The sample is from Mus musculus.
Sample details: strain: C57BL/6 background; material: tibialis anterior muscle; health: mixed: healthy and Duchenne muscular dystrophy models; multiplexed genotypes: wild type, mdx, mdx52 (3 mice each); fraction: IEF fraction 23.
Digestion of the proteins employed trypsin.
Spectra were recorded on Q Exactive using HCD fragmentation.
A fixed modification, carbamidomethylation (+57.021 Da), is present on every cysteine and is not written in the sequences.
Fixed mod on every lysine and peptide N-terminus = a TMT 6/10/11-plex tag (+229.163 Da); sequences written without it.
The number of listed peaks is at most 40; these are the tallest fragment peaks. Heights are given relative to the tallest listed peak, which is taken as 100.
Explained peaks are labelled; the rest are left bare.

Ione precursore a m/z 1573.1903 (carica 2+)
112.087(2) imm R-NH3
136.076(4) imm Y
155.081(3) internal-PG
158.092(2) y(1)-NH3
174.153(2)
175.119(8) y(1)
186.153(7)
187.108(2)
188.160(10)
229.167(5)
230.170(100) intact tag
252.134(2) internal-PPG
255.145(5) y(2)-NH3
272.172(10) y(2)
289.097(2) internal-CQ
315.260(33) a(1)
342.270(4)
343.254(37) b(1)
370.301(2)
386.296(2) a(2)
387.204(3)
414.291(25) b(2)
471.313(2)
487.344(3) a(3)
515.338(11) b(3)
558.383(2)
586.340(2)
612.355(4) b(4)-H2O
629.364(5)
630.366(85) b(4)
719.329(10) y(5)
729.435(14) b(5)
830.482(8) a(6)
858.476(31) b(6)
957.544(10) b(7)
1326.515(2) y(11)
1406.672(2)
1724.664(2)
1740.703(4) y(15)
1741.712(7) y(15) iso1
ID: IATDVEVCQCPPGYSGSSCETCWPR
Confidence: near certain, 99%
Mods: only the fixed ones
Error: +1.5 ppm
Explained intensity: 90%
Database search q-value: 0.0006
Observed mass: 3144.366 Da
Order not shown by the fragments: C8-C10, P11-Y14, S15-E20, T21-W23